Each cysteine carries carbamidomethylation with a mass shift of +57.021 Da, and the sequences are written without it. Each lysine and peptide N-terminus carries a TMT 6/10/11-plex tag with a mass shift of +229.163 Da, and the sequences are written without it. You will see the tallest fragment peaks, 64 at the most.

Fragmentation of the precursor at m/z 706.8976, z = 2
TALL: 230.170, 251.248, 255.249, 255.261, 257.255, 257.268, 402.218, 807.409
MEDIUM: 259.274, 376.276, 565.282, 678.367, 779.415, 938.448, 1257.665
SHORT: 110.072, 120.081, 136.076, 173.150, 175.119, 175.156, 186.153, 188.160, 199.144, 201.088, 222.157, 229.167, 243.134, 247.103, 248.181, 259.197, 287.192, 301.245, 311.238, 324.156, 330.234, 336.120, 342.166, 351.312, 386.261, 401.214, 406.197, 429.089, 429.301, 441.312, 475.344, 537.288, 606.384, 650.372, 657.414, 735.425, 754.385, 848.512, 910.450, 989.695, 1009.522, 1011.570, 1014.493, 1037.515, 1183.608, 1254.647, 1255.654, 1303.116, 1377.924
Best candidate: GDYLEMVK, probability 99%
Chemical formula: C58[13C]8H107N11[15N]2O18S
Calculated monoisotopic mass: 1411.7787 Da
Bond coverage: 7 of 7
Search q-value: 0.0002
Observed mass: 1411.781 Da
Residues whose order the peaks leave open: none
Peak annotations: 136.08 (immonium Y); 230.17 (tag ion); 259.20 (a1); 287.19 (b1); 376.28 (y1); 402.22 (b2); 406.20 (internal YLE); 475.34 (y2); 537.29 (a3); 565.28 (b3); 606.38 (y3); 650.37 (a4); 678.37 (b4); 735.43 (y4); 779.42 (a5); 807.41 (b5); 848.51 (y5); 910.45 (a6); 938.45 (b6); 1009.52 (a7); 1011.57 (y6); 1037.52 (b7)

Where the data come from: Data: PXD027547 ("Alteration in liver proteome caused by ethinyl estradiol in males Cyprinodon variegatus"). Species sampled: Cyprinodon variegatus. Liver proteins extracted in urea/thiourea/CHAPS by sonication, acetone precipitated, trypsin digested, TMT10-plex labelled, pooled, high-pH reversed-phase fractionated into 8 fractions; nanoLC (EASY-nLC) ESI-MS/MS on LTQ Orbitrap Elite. Sample conditions: run type: fraction series; material: liver; sex: male; TMT mix: 5 ethinyl estradiol 100 ng/L pools and 5 solvent control (DMSO) pools; time: 7 days exposure. The enzyme used for digestion was trypsin. These spectra were measured on LTQ Orbitrap Elite.